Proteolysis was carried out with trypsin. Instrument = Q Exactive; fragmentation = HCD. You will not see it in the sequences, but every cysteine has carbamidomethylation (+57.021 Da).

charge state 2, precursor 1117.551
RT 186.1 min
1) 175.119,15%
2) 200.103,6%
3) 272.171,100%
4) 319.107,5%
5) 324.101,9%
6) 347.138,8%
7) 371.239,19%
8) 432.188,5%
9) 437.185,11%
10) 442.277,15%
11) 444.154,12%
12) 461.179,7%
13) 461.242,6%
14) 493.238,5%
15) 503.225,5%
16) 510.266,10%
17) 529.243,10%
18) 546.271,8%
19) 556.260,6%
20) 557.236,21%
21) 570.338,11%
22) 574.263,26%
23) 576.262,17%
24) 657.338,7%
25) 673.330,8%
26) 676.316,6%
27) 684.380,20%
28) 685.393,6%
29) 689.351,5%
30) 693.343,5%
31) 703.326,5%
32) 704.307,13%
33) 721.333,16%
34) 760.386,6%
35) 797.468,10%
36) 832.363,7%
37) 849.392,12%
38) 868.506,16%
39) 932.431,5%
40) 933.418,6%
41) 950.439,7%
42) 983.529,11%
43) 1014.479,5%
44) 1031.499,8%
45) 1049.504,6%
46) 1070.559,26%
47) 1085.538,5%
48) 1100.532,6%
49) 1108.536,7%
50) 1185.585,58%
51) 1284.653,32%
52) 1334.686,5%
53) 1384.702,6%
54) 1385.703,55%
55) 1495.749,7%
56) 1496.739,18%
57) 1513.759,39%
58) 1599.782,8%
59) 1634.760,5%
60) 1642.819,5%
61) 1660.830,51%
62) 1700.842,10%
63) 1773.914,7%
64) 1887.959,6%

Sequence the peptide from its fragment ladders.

In neutral form, the 2+ precursor at m/z 1117.551 has a mass of 2233.087 Da.

For the y series, read from the C-terminus and start from water plus a proton (19.018):
y1 175.119: +156.101 = R
y2 272.171: +97.052 = P
y3 371.239: +99.068 = V
y4 442.277: +71.038 = A
y5 570.338: +128.061 = Q
y6 684.380: +114.042 = N
y7 797.468: +113.088 = L/I
y8 868.506: +71.038 = A
y9 983.529: +115.023 = D
y10 1070.559: +87.030 = S
y11 1185.585: +115.026 = D
y12 1284.653: +99.068 = V
y13 1385.703: +101.050 = T
y14 1513.759: +128.056 = Q
y15 1660.830: +147.071 = F
y16 1773.914: +113.084 = L/I
y17 1887.959: +114.045 = N
Remainder from the last y ion to MH+: 346.14 = a gap, left open

b series, N-terminal residue first, counted from a proton (1.007):
b 200.103: +199.096 = a gap consistent with A + Q
b 347.138: +147.035 = M(+15.99)
b 461.179: +114.041 = N
b 574.263: +113.084 = L/I
b 721.333: +147.070 = F
b 849.392: +128.059 = Q
b 950.439: +101.047 = T
b 1049.504: +99.065 = V

Together the steps give {199.096}M(+15.99)NLFQTVDSDALNQAVPR, with each open stretch written as its mass. I and L are not distinguished.

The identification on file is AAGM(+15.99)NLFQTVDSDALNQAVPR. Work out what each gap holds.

199.096 Da is AAG, whose residues add up to 199.096.
The peptide's calculated mass is 2233.080 Da.

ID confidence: 99%
Ion assignments: 175.119 y1 | 200.103 b3 | 272.171 y2 | 319.107 GM(+15.99)N internal | 347.138 b4 | 371.239 y3 | 432.188 GM(+15.99)NL internal | 442.277 y4 | 444.154 b5-NH3 | 461.179 b5 | 510.266 b6-CH4SO | 546.271 a6 | 556.260 b6-H2O | 557.236 b6-NH3 | 570.338 y5 | 574.263 b6 | 657.338 b7-CH4SO | 684.380 y6 | 693.343 a7 | 703.326 b7-H2O | 704.307 b7-NH3 | 721.333 b7 | 797.468 y7 | 832.363 b8-NH3 | 849.392 b8 | 868.506 y8 | 932.431 b9-H2O | 933.418 b9-NH3 | 950.439 b9 | 983.529 y9 | 1031.499 b10-H2O | 1049.504 b10 | 1070.559 y10 | 1100.532 b11-CH4SO | 1108.536 p-H2O++ | 1185.585 y11 | 1284.653 y12 | 1385.703 y13 | 1495.749 y14-H2O | 1496.739 y14-NH3 | 1513.759 y14 | 1642.819 y15-H2O | 1660.830 y15 | 1773.914 y16 | 1887.959 y17